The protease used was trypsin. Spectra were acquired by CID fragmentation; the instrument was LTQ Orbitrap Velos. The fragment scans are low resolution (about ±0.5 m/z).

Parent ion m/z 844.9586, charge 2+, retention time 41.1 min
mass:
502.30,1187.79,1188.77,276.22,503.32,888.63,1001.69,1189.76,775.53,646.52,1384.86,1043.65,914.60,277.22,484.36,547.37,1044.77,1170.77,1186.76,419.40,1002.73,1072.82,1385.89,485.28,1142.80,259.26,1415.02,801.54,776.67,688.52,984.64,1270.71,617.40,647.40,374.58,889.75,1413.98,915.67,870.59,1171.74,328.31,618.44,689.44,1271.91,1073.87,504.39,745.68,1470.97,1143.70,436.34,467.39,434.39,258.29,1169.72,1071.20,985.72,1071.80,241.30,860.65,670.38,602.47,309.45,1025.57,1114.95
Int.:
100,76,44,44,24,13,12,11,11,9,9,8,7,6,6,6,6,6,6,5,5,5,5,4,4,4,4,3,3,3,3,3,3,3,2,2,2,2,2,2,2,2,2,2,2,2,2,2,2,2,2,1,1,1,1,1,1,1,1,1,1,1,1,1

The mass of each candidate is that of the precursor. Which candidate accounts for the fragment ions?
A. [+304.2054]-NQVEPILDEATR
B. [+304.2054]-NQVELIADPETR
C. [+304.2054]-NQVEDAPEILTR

[+304.2054]-NQVELIADPETR, listed as B. For the b and y ions, the match counts are 11 for A, 18 for B and 12 for C.

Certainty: 0.99
Ion assignments:
258.29 y(2)-H2O
259.26 y(2)-NH3
276.22 y(2)
419.40 b(1)
484.36 y(4)-H2O
502.30 y(4)
503.32 y(4) 13C
547.37 b(2)
617.40 y(5)
646.52 b(3)
647.40 b(3) 13C
670.38 y(6)-H2O
688.52 y(6)
775.53 b(4)
776.67 b(4) 13C
801.54 y(7)
870.59 b(5)-H2O
888.63 b(5)
889.75 b(5) 13C
914.60 y(8)
915.67 y(8) 13C
984.64 b(6)-NH3
985.72 b(6)-NH3 13C
1001.69 b(6)
1002.73 b(6) 13C
1043.65 y(9)
1072.82 b(7)
1073.87 b(7) 13C
1142.80 y(10)
1143.70 y(10) 13C
1169.72 b(8)-H2O
1170.77 b(8)-NH3
1171.74 b(8)-NH3 13C
1187.79 b(8)
1188.77 b(8) 13C
1270.71 y(11)
1413.98 b(10)